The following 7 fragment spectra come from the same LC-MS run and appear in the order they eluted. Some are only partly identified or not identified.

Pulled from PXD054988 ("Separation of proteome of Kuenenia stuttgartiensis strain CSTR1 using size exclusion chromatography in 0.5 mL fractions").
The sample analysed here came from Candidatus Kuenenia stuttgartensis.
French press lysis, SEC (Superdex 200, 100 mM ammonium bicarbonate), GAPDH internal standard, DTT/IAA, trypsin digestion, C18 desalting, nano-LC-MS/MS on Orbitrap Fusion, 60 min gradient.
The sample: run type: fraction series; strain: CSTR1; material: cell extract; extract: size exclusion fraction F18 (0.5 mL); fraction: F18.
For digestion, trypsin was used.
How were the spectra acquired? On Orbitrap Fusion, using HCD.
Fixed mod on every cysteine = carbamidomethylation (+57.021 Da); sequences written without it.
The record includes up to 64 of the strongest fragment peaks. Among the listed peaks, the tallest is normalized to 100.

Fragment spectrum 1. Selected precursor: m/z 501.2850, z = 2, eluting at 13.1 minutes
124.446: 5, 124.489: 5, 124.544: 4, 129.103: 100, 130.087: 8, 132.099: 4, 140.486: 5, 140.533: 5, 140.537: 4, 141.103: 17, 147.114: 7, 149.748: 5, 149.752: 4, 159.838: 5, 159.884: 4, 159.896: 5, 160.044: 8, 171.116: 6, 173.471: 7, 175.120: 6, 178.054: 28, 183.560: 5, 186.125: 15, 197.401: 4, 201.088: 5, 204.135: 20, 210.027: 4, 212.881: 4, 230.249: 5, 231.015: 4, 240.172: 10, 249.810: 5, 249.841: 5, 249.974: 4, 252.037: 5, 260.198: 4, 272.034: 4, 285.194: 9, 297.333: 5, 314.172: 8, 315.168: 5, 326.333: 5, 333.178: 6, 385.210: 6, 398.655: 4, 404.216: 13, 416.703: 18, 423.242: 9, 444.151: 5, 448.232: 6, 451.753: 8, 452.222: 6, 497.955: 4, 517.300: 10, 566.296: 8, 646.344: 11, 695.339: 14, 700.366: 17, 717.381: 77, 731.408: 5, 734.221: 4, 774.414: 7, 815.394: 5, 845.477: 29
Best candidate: KGGELEQLK 60%
Labelled peaks:
mz,ion
147.114,y1
260.198,y2
517.300,y4
186.125,b2
129.103,y1-H2O
130.087,y1-NH3

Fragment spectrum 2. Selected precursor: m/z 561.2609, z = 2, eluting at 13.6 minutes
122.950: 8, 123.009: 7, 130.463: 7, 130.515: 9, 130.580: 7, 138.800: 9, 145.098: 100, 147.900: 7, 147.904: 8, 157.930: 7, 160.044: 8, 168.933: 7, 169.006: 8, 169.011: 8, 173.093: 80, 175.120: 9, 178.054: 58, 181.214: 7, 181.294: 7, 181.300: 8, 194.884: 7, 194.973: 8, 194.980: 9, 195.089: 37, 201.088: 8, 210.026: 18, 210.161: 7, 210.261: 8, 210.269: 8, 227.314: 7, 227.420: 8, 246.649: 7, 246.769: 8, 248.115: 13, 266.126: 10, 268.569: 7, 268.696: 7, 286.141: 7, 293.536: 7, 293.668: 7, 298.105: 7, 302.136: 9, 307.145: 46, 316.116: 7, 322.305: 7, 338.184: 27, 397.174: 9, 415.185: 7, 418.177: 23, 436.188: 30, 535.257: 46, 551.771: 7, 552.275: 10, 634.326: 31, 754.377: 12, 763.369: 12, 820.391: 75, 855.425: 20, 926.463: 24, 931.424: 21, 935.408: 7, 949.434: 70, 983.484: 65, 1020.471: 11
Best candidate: unassigned
Part of the spectrum fits: HGATSVTEYR (2+, m/z 560.77): y1 175.120, b2 195.089, b3 266.126, y2 338.184, y6 754.377, y7 855.425, y8 926.463, y9 983.484

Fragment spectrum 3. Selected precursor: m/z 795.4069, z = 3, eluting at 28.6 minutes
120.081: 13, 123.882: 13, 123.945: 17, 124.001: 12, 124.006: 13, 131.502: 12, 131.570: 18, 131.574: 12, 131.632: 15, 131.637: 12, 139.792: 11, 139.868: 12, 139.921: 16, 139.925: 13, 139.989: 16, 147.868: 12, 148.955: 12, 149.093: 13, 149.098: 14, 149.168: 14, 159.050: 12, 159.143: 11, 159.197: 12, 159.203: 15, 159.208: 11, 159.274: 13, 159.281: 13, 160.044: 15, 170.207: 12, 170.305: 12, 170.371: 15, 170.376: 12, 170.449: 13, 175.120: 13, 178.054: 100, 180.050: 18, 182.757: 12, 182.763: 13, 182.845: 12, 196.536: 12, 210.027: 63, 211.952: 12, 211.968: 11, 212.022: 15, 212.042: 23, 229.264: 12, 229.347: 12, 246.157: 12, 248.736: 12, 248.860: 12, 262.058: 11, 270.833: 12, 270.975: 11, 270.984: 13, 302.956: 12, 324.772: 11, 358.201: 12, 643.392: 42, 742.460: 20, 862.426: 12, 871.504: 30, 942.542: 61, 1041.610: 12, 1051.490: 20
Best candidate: VVNNSDLQETDQVAEVGNLLAR 90%
Elemental formula: C99H166N30O38
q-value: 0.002
Labelled peaks:
mz,ion
175.120,y1
246.157,y2
643.392,y6
742.460,y7
871.504,y8
942.542,y9
1041.610,y10

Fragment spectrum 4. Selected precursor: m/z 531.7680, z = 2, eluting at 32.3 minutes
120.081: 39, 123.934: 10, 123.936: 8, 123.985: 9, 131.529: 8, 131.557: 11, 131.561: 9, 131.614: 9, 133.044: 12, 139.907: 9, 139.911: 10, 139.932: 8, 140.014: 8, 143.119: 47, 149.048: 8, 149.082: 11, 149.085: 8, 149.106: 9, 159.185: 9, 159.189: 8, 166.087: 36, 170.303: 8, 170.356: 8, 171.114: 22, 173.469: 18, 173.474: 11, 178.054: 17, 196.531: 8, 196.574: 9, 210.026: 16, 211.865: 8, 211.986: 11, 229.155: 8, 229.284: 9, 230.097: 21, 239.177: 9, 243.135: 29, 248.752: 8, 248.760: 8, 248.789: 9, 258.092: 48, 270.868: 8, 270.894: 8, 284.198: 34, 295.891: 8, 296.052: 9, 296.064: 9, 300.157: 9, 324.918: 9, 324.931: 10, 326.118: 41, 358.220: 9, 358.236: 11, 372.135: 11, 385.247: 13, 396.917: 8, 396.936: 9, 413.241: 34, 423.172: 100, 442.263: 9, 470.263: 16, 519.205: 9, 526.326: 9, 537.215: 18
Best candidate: no reliable match

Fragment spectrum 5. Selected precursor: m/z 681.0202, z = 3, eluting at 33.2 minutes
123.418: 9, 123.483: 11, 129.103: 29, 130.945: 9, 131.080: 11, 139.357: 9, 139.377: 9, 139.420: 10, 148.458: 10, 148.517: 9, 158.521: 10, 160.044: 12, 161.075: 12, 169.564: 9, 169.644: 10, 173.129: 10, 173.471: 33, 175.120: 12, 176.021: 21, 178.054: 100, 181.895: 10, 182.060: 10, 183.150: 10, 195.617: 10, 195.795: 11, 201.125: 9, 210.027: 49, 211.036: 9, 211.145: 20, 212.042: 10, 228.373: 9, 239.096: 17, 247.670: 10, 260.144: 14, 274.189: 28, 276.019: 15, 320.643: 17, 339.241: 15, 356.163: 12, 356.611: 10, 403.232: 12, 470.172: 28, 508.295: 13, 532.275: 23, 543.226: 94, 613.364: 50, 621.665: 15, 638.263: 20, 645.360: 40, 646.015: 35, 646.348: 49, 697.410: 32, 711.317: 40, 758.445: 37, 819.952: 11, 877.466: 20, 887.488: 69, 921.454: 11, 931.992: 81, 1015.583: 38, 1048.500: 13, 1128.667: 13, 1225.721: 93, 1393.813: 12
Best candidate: unidentified

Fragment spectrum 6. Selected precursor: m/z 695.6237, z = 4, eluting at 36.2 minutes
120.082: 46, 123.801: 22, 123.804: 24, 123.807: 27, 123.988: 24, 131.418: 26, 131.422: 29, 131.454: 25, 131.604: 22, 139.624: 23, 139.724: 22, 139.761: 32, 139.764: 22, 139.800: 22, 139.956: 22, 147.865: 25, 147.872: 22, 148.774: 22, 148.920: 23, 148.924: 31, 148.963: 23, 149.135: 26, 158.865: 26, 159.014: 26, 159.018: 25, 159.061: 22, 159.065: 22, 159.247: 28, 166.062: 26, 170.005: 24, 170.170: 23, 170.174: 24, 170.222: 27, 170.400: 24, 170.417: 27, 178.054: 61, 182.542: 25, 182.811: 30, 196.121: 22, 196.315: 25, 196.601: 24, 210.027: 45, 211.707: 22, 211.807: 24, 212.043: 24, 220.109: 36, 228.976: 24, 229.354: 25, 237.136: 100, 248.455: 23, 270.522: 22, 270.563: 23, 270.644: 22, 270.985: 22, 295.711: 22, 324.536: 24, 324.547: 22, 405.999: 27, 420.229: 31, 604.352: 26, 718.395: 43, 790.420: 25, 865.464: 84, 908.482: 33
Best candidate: VHPTLLPHEHPLSSVNGVFNAICIK 90%
Elemental formula: C126H199N35O34S
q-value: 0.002
Protein's organism: Kuenenia stuttgartiensis
Labelled peaks:
mz,ion
420.229,y3
604.352,y5
718.395,y6
865.464,y7
237.136,b2
908.482,b17^2
120.082,imm F

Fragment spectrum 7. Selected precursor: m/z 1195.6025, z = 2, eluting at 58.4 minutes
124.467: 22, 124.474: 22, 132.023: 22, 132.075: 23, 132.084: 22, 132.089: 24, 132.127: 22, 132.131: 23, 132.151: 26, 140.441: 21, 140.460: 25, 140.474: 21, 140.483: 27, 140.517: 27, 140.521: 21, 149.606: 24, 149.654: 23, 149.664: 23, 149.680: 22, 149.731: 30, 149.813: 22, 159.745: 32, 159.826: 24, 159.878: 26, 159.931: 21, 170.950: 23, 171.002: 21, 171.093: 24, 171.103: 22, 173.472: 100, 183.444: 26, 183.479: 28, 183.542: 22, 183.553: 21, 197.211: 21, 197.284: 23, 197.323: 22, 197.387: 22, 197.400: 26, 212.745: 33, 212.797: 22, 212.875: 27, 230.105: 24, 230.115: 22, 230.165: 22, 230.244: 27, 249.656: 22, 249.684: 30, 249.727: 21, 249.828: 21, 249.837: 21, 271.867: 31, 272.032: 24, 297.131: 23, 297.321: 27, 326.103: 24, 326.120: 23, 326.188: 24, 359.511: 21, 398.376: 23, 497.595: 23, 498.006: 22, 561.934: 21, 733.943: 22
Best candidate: unknown